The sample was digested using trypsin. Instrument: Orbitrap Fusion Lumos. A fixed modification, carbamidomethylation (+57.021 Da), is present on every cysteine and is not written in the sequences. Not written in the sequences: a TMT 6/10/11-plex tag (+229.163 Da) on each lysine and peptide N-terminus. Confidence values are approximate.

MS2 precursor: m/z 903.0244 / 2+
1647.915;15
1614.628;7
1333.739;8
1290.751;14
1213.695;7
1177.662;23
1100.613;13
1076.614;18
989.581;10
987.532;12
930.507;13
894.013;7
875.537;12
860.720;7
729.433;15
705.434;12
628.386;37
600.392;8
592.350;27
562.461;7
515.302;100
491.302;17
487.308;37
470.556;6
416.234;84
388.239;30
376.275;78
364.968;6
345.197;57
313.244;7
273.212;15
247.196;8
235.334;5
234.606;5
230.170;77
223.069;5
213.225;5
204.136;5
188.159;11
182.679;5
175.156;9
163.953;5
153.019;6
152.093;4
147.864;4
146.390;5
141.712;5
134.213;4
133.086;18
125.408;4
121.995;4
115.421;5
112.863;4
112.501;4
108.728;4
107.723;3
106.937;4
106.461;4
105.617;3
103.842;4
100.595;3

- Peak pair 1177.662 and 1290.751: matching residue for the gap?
  Taking the difference yields 113.089, in agreement with leucine or isoleucine (L/I), residue mass 113.084.

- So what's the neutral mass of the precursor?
  1804.034 Da, the result of (m/z minus 1.00728) times 2.

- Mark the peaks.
  515.302	b3
416.234	b2
376.275	y1
230.170	tag ion
345.197	b1
487.308	a3
628.386	b4
388.239	a2
592.350	y3
1177.662	y9
1076.614	y8
491.302	y2
729.433	b5
1290.751	y10
1100.613	b9
930.507	b7
875.537	y6
987.532	b8
705.434	y4
989.581	y7
600.392	a4
894.013	p-H2O²⁺
1213.695	b10

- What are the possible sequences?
  DAVITSNGLLTDK
Estimated confidence: very strong
Not ruled out: none

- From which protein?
  Alpha-aminoadipic semialdehyde synthase, mitochondrial (Aass, Q99K67), residues 446 to 458.